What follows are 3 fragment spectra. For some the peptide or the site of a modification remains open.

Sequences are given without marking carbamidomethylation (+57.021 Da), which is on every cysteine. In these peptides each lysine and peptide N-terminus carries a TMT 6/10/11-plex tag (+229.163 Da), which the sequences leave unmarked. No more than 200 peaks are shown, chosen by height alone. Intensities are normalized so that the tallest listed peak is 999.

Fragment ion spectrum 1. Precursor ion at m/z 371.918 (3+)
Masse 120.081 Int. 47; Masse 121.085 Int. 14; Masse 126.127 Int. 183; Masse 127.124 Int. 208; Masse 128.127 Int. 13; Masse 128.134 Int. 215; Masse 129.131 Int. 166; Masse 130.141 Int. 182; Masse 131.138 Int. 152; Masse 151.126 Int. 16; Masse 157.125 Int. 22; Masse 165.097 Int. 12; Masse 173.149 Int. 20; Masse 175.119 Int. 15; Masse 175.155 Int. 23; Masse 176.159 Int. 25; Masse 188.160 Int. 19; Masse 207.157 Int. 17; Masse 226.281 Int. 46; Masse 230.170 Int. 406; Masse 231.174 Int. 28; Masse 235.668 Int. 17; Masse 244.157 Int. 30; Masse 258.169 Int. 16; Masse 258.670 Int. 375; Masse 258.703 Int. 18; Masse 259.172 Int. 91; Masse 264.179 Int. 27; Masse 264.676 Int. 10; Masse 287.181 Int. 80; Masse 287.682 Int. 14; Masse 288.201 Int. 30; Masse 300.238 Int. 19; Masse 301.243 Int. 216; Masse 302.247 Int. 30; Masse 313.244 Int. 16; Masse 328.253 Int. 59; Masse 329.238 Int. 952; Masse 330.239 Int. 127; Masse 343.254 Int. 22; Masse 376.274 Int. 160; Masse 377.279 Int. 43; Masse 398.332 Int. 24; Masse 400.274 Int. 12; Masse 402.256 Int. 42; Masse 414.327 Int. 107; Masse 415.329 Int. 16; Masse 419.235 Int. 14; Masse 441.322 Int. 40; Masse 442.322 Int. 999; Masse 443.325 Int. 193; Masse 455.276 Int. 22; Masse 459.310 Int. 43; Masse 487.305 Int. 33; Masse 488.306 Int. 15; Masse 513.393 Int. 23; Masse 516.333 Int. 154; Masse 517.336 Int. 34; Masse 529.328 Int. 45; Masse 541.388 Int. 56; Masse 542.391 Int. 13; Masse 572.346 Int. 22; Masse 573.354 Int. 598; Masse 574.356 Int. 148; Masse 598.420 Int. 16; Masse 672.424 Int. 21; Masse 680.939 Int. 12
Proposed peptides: {"VLVGGT[-18.0106]K": "90%"}
PTMs: dehydration on T6
Calculated monoisotopic mass: 1112.7323 Da
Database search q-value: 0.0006
Neutral mass: 1112.732 Da
What each peak is: reporter ion = 126.127 | reporter ion = 127.124 | reporter ion = 128.127 | reporter ion = 128.134 | reporter ion = 129.131 | reporter ion = 130.141 | reporter ion = 131.138 | whole tag = 230.170 | whole tag M+1 = 231.174 | y3 2+ = 258.670 | y3 2+ M+1 = 259.172 | y4 2+ = 287.181 | y4 2+ M+1 = 287.682 | a1 = 301.243 | a1 M+1 = 302.247 | b1 = 329.238 | b1 M+1 = 330.239 | y1 = 376.274 | y1 M+1 = 377.279 | a2 = 414.327 | a2 M+1 = 415.329 | b2 = 442.322 | b2 M+1 = 443.325 | y2 = 459.310 | a3 = 513.393 | y3 = 516.333 | y3 M+1 = 517.336 | b3 = 541.388 | b3 M+1 = 542.391 | y4 = 573.354 | y4 M+1 = 574.356 | y5 = 672.424

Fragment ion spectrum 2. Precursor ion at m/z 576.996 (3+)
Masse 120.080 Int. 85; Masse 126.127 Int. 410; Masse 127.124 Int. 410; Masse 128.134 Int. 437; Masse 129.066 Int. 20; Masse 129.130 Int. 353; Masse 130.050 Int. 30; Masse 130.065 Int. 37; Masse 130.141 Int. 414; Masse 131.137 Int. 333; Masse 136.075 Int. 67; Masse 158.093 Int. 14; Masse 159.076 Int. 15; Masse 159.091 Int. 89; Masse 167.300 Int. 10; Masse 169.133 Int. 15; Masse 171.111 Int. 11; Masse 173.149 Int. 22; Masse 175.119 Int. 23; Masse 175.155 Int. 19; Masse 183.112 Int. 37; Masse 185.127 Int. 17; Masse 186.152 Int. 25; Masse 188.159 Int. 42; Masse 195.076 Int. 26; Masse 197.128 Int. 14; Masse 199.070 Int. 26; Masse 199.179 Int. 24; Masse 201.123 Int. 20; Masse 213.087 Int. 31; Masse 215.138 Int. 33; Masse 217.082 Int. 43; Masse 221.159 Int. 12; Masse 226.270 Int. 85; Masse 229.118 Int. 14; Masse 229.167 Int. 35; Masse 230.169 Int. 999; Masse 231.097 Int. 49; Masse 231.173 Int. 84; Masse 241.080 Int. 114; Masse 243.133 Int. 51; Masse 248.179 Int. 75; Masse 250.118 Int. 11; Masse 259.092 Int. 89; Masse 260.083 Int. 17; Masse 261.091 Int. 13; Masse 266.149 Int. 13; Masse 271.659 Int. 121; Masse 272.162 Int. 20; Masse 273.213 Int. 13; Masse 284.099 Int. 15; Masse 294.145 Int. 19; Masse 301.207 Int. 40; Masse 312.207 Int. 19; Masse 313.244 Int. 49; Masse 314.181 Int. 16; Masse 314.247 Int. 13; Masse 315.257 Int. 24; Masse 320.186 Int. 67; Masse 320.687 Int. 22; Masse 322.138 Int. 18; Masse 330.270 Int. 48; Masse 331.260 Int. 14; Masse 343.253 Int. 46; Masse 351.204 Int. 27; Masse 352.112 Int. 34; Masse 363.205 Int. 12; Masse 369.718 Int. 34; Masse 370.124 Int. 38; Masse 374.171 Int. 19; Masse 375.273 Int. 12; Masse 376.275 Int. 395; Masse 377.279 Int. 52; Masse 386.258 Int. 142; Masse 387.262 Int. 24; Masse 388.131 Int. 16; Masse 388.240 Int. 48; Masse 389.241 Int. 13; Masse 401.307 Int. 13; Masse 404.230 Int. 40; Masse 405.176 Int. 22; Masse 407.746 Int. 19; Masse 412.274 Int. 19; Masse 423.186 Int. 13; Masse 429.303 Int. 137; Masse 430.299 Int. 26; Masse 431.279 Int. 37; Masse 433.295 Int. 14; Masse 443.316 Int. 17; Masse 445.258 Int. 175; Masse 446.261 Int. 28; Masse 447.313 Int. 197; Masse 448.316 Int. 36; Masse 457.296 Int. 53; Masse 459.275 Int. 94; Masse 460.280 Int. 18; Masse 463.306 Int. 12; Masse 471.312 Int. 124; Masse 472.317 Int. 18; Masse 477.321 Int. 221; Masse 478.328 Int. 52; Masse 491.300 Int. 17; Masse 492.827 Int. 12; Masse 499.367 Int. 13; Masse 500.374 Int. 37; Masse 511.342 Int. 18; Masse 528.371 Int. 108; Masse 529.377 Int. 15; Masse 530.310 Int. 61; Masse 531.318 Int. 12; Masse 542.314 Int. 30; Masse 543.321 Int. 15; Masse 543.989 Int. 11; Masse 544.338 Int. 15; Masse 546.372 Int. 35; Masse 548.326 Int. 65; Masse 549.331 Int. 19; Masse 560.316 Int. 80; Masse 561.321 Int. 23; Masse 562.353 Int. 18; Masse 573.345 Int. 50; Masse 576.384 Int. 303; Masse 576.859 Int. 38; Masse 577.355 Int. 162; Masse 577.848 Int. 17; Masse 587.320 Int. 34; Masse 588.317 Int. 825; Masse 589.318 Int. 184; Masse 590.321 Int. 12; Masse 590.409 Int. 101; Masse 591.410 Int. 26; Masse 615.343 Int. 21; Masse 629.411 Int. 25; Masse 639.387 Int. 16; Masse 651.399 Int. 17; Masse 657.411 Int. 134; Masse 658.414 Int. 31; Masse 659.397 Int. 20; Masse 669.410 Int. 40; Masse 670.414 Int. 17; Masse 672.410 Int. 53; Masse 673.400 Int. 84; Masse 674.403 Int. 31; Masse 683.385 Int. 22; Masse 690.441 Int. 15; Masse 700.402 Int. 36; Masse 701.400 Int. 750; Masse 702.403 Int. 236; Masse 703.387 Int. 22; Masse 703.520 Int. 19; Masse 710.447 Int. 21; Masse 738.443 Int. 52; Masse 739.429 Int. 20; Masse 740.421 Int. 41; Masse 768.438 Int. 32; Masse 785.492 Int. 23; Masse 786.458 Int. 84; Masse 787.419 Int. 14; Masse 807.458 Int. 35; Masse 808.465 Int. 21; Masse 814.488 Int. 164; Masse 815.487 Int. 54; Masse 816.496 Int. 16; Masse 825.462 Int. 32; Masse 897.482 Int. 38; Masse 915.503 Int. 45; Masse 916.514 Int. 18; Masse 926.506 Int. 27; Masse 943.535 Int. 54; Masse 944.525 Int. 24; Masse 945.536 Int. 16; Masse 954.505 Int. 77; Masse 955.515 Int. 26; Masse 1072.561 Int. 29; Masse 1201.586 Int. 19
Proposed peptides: {"ASAELIEEE[-18.0106]VAK": "45%"}
Neutral mass: 1727.966 Da
What each peak is: reporter ion = 126.127 | reporter ion = 127.124 | reporter ion = 128.134 | reporter ion = 129.130 | reporter ion = 130.141 | reporter ion = 131.137 | whole tag = 230.169 | whole tag M+1 = 231.173 | a1 = 273.213 | b1 = 301.207 | int EEE[-18.0106]-H2O = 352.112 | int EEE[-18.0106] = 370.124 | y1 = 376.275 | y1 M+1 = 377.279 | b2 = 388.240 | b2 M+1 = 389.241 | y2-H2O = 429.303 | a3 = 431.279 | y2 = 447.313 | y2 M+1 = 448.316 | b3 = 459.275 | b3 M+1 = 460.280 | y3-H2O = 528.371 | y3-H2O M+1 = 529.377 | y3 = 546.372 | b4 = 588.317 | b4 M+1 = 589.318 | b4 M+2 = 590.321 | y4 = 657.411 | y4 M+1 = 658.414 | b5-H2O = 683.385 | b5 = 701.400 | b5 M+1 = 702.403 | y5-H2O = 768.438 | y5 = 786.458 | b6 = 814.488 | b6 M+1 = 815.487 | b6 M+2 = 816.496 | y6-H2O = 897.482 | y6 = 915.503 | y6 M+1 = 916.514 | b7 = 943.535 | b8 = 1072.561

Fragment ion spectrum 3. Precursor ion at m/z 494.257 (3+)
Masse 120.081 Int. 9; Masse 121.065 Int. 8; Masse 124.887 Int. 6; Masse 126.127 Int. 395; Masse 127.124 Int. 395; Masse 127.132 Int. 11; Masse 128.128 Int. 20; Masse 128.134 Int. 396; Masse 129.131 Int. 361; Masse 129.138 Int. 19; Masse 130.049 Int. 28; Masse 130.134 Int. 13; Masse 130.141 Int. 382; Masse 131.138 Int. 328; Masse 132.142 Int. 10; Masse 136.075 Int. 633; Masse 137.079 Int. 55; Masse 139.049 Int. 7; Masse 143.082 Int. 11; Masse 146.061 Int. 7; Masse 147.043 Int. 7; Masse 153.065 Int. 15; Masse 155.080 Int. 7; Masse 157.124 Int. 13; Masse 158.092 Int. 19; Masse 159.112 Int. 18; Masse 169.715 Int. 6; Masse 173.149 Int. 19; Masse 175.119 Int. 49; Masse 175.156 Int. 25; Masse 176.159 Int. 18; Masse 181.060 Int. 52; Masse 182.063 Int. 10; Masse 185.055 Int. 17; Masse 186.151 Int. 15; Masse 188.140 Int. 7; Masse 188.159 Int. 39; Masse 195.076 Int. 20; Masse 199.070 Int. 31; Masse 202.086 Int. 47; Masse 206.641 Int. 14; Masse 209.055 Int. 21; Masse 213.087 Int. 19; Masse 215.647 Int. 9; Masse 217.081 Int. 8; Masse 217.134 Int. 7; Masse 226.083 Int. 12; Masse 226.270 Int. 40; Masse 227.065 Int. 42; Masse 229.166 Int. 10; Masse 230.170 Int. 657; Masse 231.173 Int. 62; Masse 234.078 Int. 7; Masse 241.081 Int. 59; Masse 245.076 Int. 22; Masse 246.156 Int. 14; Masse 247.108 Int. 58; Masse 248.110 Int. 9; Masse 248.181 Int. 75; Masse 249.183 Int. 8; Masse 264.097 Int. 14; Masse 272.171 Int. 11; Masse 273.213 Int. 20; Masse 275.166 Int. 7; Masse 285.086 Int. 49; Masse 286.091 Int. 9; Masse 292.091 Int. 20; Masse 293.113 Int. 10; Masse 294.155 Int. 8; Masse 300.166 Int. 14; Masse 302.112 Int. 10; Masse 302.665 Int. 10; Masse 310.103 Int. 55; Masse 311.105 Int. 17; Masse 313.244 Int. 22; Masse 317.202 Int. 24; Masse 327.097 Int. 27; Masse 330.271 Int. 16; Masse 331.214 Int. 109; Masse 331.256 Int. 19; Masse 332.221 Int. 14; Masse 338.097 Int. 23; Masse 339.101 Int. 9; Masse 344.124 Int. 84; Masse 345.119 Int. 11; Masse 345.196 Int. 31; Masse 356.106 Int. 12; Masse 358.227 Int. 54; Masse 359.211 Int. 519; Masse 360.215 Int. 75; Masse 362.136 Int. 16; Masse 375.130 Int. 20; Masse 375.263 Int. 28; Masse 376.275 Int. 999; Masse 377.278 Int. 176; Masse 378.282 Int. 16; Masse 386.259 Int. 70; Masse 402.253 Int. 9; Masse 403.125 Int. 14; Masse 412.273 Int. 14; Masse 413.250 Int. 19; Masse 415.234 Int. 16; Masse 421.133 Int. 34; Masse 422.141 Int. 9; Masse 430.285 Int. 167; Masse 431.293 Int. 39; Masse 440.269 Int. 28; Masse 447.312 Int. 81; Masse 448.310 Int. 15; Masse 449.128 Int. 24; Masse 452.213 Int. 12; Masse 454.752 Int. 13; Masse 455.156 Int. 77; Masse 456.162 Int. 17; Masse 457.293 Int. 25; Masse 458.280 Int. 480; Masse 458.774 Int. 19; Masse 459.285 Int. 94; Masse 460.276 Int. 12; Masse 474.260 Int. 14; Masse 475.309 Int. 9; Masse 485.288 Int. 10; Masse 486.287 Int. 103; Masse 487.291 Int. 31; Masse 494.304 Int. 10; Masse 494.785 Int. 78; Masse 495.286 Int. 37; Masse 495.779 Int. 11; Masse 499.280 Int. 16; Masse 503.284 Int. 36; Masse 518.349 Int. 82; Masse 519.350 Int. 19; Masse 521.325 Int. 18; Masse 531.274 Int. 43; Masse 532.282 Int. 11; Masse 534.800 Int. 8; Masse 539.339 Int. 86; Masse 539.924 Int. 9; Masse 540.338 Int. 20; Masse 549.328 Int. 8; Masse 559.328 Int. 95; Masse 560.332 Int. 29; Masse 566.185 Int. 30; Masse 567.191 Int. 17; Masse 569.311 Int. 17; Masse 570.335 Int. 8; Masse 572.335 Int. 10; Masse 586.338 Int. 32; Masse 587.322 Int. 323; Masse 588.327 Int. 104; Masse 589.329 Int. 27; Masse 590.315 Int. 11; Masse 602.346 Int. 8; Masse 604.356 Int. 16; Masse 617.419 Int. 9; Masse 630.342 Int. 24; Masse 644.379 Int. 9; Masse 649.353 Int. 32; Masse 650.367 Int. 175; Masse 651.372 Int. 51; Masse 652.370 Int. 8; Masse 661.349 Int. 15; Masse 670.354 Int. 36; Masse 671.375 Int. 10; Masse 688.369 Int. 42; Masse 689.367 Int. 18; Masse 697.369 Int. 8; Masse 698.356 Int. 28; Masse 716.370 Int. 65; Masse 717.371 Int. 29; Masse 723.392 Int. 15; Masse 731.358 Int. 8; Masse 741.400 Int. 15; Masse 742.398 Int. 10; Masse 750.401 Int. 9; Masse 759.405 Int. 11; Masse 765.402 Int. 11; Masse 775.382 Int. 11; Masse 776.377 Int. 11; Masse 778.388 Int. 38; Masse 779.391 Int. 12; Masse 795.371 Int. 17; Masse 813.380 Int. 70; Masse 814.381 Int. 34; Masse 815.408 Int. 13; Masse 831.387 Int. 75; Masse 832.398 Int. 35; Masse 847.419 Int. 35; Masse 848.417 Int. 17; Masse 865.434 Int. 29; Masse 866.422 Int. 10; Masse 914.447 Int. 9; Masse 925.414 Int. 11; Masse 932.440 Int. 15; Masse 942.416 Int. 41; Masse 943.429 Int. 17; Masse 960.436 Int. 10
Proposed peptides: {"EVEED[-18.0106]EYK": "45%", "EVEEDE[-18.0106]YK": "35%", "EVEE[-18.0106]DEYK": "10%"}
Positional isomers that this scan does not fully resolve.
Organism: Homo sapiens
Neutral mass: 1479.749 Da
What each peak is (best match): reporter ion = 126.127 | reporter ion = 127.124 | reporter ion = 127.132 | reporter ion = 128.128 | reporter ion = 128.134 | reporter ion = 129.131 | reporter ion = 129.138 | reporter ion = 130.134 | reporter ion = 130.141 | reporter ion = 131.138 | reporter ion M+1 = 132.142 | immonium Y = 136.075 | immonium Y M+1 = 137.079 | int ED[-18.0106]-CO = 199.070 | int ED[-18.0106]-H2O = 209.055 | int ED[-18.0106] = 227.065 | whole tag = 230.170 | whole tag M+1 = 231.173 | int EY = 293.113 | a1 = 331.214 | int EED[-18.0106]-H2O = 338.097 | int EED[-18.0106]-H2O M+1 = 339.101 | int EED[-18.0106] = 356.106 | b1 = 359.211 | b1 M+1 = 360.215 | y1 = 376.275 | y1 M+1 = 377.278 | y1 M+2 = 378.282 | a2 = 430.285 | a2 M+1 = 431.293 | b2-H2O = 440.269 | b2 = 458.280 | b2 M+1 = 459.285 | y2-H2O = 521.325 | y2 = 539.339 | y2 M+1 = 540.338 | a3 = 559.328 | a3 M+1 = 560.332 | b3-H2O = 569.311 | b3 = 587.322 | b3 M+1 = 588.327 | b3 M+2 = 589.329 | y3-H2O = 650.367 | y3-H2O M+1 = 651.372 | y3-H2O M+2 = 652.370 | a4 = 688.369 | a4 M+1 = 689.367 | b4-H2O = 698.356 | b4 = 716.370 | b4 M+1 = 717.371 | y4 = 765.402 | b5-H2O = 795.371 | b5 = 813.380 | b5 M+1 = 814.381 | b6 = 942.416

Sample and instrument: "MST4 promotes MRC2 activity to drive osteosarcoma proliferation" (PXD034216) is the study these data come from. Sample: Homo sapiens. Sample conditions: strain: SaOS-2; material: osteosarcoma cells; tmt mix: MST4 overexpression and empty vector control, three replicates each. Proteins were subjected to digestion with trypsin. These are HCD spectra acquired on Orbitrap Fusion.